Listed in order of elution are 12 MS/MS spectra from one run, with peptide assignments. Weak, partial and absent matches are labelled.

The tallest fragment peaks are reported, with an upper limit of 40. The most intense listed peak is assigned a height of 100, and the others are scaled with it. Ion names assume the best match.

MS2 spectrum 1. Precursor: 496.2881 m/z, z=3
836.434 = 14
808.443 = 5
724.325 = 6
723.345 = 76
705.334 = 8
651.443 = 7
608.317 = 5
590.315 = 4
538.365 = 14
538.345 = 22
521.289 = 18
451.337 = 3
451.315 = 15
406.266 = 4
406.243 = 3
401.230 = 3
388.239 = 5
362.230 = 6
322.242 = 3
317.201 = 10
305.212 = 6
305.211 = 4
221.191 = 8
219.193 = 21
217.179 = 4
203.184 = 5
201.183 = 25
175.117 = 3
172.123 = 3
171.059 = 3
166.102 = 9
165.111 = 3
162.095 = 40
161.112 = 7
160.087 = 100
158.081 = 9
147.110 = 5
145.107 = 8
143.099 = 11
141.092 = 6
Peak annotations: 723.35 (b4), 538.35 (y2), 521.29 (b2), 451.32 (y1), 836.43 (b5), 705.33 (b4-H2O), 651.44 (y3), 305.21 (cleaved tag), 608.32 (b3), 406.27 (b1), 590.32 (b3-H2O)
Sequence: [iTRAQ8plex]-TDSDIISK[iTRAQ8plex]
Match probability: 99%
Precursor error: -5.1 ppm; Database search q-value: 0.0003; Measured neutral mass: 1485.842 Da

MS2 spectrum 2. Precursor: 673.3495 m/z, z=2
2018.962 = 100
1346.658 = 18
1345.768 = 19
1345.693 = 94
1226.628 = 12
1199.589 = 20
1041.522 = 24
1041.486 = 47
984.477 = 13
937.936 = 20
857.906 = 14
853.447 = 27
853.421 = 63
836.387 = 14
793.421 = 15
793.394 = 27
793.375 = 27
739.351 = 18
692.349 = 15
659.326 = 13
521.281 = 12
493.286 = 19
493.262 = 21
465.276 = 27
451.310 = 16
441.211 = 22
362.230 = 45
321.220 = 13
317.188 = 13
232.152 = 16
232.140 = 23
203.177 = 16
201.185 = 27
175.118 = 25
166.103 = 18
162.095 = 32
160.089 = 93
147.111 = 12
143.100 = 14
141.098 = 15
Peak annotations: 1345.69 (prec), 853.42 (y7), 362.23 (b1), 853.45 (b6-H2O), 465.28 (a2), 175.12 (y1), 493.26 (b2), 739.35 (y6-NH3), 836.39 (y7-NH3), 984.48 (y8), 659.33 (y5)
Sequence: [iTRAQ8plex]-GMPPPSNWR
Match probability: 98%
Precursor error: -5.3 ppm; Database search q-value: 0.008; Measured neutral mass: 1344.684 Da

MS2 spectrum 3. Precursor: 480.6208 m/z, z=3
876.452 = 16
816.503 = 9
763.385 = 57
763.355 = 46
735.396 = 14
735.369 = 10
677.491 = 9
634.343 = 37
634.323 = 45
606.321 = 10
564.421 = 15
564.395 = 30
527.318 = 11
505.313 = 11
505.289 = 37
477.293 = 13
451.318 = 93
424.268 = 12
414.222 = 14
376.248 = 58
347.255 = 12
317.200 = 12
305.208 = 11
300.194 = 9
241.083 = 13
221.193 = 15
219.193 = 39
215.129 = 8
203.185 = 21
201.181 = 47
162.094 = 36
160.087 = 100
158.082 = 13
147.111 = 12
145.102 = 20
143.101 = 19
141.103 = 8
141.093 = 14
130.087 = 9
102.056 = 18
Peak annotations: 451.32 (y1), 376.25 (b1), 763.39 (b4), 505.29 (b2), 634.34 (b3), 564.40 (y2), 102.06 (immonium E), 876.45 (b5), 477.29 (a2), 677.49 (y3)
Sequence: [iTRAQ8plex]-AEEELIK[iTRAQ8plex]
Match probability: 99%
Precursor error: -6.0 ppm; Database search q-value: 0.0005; Measured neutral mass: 1438.841 Da

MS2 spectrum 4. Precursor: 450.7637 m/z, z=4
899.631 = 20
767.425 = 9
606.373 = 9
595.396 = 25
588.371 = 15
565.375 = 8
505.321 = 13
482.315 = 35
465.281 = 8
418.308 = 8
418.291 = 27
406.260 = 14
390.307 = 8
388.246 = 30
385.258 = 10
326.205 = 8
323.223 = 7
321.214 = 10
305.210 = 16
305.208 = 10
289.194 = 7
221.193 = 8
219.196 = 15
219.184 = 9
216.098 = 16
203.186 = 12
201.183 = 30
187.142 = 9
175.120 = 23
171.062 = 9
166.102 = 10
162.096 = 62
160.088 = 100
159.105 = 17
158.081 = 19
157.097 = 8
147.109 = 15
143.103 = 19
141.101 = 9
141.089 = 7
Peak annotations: 588.37 (b3-H2O), 406.26 (b1), 505.32 (b2), 606.37 (b3), 767.43 (y4)
Sequence: [iTRAQ8plex]-TVTISQVSDNK[iTRAQ8plex]
Match probability: 90%
Precursor error: +0.4 ppm; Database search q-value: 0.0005; Measured neutral mass: 1799.026 Da

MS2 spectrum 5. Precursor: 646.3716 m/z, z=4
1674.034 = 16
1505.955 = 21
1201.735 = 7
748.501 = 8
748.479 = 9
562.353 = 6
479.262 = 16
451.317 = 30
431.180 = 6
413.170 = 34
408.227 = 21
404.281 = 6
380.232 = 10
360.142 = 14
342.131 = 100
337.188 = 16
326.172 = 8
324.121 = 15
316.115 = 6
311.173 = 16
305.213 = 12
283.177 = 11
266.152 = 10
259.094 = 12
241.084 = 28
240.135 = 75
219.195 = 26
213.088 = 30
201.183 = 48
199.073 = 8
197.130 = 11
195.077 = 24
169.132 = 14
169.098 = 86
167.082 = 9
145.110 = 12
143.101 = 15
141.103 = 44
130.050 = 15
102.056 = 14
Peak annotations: 342.13 (b3-H2O), 240.14 (APA internal), 413.17 (b4-H2O), 451.32 (y1), 241.08 (b2-H2O), 1505.96 (y8), 408.23 (PAAPA internal), 479.26 (PAAPAA internal), 337.19 (PAAP internal), 1674.03 (y10), 311.17 (APAA internal), 130.05 (b1), 102.06 (a1), 360.14 (b3), 259.09 (b2), 305.21 (cleaved tag), 266.15 (PAP internal), 748.48 (y4), 326.17 (PVE internal), 431.18 (b4)
Sequence: [Acetyl]-SETAPAAPAAPAPVEK[iTRAQ8plex]TPVK[iTRAQ8plex]
Match probability: 90%
Precursor error: -0.1 ppm; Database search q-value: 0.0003; Measured neutral mass: 2581.457 Da

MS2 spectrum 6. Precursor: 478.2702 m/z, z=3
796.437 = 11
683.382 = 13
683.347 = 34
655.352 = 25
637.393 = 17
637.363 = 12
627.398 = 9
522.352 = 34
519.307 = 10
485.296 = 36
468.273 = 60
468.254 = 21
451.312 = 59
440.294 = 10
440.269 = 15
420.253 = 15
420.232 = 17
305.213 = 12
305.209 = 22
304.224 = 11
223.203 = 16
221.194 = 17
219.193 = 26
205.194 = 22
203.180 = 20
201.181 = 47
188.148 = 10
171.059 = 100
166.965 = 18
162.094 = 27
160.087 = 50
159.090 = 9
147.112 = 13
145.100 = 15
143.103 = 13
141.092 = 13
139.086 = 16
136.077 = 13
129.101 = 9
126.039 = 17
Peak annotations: 451.31 (y1), 637.39 (y3), 420.23 (b1), 136.08 (immonium Y), 305.21 (cleaved tag), 796.44 (b4)
Sequence: [iTRAQ8plex]-DRGYGEK[iTRAQ8plex]
Match probability: 50%
Alternatives: [iTRAQ8plex]-YAPNC[Carbamidomethyl]AK[iTRAQ8plex] isolated at M+1 5%
Another sequence also explains some of the peaks.
Measured neutral mass: 1431.789 Da

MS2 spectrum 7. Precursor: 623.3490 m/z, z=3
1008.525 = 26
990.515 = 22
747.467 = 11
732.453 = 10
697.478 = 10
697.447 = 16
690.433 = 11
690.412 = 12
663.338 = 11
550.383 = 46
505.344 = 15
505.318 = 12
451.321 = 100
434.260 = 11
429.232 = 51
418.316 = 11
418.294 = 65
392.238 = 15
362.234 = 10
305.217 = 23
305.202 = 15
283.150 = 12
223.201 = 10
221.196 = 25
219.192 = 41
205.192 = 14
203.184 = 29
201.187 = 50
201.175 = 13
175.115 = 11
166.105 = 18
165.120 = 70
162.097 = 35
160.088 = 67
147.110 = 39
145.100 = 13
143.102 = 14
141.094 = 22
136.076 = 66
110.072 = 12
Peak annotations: 451.32 (y1), 136.08 (immonium Y), 418.29 (b1), 550.38 (y2), 1008.53 (b8), 990.52 (b8-H2O), 697.45 (y3), 690.41 (b4)
Sequence: [iTRAQ8plex]-ISQGSSGSYFVK[iTRAQ8plex]
Match probability: 99%
Precursor error: -2.6 ppm; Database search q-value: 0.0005; Measured neutral mass: 1867.025 Da

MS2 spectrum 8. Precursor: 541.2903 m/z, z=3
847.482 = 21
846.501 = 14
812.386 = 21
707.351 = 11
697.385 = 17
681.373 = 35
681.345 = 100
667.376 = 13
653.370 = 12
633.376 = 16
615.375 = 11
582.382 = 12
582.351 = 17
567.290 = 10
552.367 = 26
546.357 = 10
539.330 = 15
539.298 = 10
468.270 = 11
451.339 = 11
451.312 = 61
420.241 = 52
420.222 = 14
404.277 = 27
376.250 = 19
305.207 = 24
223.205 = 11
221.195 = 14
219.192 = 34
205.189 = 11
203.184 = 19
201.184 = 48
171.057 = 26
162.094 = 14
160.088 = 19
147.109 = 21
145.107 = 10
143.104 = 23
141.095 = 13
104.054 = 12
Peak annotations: 681.35 (b3), 451.31 (y1), 420.24 (b1), 812.39 (b4), 697.39 (y3), 582.35 (y2), 104.05 (immonium M), 539.30 (a2)
Sequence: [iTRAQ8plex]-DFNMIDMK[iTRAQ8plex]
Match probability: 99%
Precursor error: +1.6 ppm; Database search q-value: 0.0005; Measured neutral mass: 1620.849 Da

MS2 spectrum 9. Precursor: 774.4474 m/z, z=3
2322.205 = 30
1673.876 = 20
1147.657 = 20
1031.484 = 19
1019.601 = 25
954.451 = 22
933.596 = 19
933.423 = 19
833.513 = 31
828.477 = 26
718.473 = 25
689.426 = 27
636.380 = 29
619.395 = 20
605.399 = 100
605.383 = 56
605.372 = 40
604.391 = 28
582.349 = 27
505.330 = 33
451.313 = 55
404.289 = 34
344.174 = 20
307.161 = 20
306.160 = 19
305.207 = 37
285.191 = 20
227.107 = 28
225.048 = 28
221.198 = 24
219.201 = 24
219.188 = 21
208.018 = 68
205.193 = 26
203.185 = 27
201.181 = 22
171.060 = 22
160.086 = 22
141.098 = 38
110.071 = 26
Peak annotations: 605.40 (y3), 451.31 (y1), 505.33 (b2), 833.51 (b5), 604.39 (b3), 718.47 (y4), 1019.60 (b7), 1147.66 (b8)
Sequence: [iTRAQ8plex]-SLVTQVSQATGVQLPGK[iTRAQ8plex]
Match probability: 90%
Precursor error: -16.0 ppm; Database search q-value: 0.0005; Measured neutral mass: 2320.320 Da

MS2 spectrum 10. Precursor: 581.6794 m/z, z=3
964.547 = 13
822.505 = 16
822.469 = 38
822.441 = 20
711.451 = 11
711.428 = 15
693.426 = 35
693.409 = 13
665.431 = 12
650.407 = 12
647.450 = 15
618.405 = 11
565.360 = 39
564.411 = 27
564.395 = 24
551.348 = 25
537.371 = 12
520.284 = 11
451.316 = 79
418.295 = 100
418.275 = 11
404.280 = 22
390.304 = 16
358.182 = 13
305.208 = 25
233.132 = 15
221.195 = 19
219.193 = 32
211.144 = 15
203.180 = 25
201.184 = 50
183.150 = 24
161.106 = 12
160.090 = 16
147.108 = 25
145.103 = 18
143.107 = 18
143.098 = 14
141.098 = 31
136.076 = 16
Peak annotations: 418.30 (b1), 451.32 (y1), 565.36 (b2), 822.47 (b4), 693.43 (b3), 305.21 (cleaved tag), 564.40 (y2), 390.30 (a1), 711.43 (y3), 665.43 (a3), 537.37 (a2)
Sequence: [iTRAQ8plex]-LFQEPLM[Oxidation]LK[iTRAQ8plex]
Match probability: 99%
Precursor error: -5.6 ppm; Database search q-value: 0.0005; Measured neutral mass: 1742.016 Da

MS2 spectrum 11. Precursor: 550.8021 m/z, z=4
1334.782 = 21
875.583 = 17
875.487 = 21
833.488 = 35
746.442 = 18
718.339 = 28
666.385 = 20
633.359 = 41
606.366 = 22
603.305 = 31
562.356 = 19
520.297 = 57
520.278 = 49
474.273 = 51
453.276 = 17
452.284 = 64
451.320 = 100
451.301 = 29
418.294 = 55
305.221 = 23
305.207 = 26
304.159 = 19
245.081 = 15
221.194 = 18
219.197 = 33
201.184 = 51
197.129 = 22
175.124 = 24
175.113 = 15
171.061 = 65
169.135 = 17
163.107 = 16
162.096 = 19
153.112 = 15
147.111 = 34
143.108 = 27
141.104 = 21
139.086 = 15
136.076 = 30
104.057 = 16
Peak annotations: 418.29 (b1), 603.31 (y5), 136.08 (immonium Y), 718.34 (y6), 304.16 (y2)
Sequence: [iTRAQ8plex]-LFGYRPLVTMDEAVER
Match probability: 90%
Precursor error: +5.8 ppm; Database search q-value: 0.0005; Measured neutral mass: 2199.179 Da

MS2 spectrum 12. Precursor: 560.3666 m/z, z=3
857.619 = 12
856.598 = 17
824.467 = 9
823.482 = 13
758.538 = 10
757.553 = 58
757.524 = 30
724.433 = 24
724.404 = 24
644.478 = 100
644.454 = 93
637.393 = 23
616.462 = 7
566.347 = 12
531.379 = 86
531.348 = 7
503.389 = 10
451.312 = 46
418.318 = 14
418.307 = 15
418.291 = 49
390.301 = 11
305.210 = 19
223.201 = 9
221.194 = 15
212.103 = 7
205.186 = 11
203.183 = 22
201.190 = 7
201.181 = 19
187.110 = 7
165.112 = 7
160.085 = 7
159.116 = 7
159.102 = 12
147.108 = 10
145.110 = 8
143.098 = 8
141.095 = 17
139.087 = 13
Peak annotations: 644.45 (b3), 531.38 (b2), 757.55 (b4), 418.29 (b1), 451.31 (y1), 724.40 (y4), 637.39 (y3), 305.21 (cleaved tag), 823.48 (y5), 566.35 (y2), 390.30 (a1), 503.39 (a2), 616.46 (a3)
Sequence: [iTRAQ8plex]-ILILVVSADK[iTRAQ8plex]
Match probability: 99%
Precursor error: -4.4 ppm; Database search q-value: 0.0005; Measured neutral mass: 1678.078 Da

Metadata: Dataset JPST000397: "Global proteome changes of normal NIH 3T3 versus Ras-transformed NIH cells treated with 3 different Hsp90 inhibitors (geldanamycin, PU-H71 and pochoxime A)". This sample is of Mus musculus origin. Sample conditions: material: cultured fibroblast cells; time: 24 h treatment; medium: DMEM with 10% fetal bovine serum; mixed in run: normal NIH-3T3 and Ras-transformed NIH-3T3 cells treated with vehicle (DMSO), geldanamycin, PU-H71 or pochoxime A. Proteolysis: trypsin. What were the spectra measured on? TripleTOF 5600.